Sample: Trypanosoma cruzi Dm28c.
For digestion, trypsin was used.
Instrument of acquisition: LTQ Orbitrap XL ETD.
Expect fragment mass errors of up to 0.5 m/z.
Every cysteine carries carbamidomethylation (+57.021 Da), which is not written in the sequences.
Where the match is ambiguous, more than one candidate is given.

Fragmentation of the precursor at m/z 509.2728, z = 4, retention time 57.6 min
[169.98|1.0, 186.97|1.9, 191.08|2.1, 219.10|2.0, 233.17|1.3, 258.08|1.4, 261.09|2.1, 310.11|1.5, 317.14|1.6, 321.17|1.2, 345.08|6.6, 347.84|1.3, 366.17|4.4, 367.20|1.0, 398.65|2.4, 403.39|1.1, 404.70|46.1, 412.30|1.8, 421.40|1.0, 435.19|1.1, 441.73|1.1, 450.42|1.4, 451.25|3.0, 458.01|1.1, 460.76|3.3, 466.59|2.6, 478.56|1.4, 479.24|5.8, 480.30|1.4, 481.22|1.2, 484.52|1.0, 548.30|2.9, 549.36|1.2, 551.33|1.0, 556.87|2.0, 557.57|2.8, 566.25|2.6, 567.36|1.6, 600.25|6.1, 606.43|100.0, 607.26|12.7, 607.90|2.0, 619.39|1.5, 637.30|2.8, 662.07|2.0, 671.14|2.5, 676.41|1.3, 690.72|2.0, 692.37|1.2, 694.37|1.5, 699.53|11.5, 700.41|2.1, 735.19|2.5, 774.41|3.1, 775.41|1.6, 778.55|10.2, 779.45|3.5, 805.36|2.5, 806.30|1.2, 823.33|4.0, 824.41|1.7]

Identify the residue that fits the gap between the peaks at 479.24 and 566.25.
Between the peaks lies a gap of 87.01, matching serine (S), for which the residue mass is 87.03.

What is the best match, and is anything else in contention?
#1 AFFLSAGEPVDVFIHEKK [very high]

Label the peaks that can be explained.
| m/z | ion |
|---|---|
| 191.08 | a(2) |
| 219.10 | b(2) |
| 366.17 | b(3) |
| 367.20 | b(3) iso1 |
| 404.70 | y(10)+++ |
| 479.24 | b(4) |
| 480.30 | b(4) iso1 |
| 548.30 | b(5)-H2O |
| 549.36 | b(5)-H2O iso1 |
| 566.25 | b(5) |
| 606.43 | y(10)++ |
| 699.53 | y(12)++ |
| 778.55 | y(14)++ |
| 805.36 | b(8)-H2O |
| 806.30 | b(8)-H2O iso1 |
| 823.33 | b(8) |
| 824.41 | b(8) iso1 |

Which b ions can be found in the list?
b2, b3, b4, b5 and b8.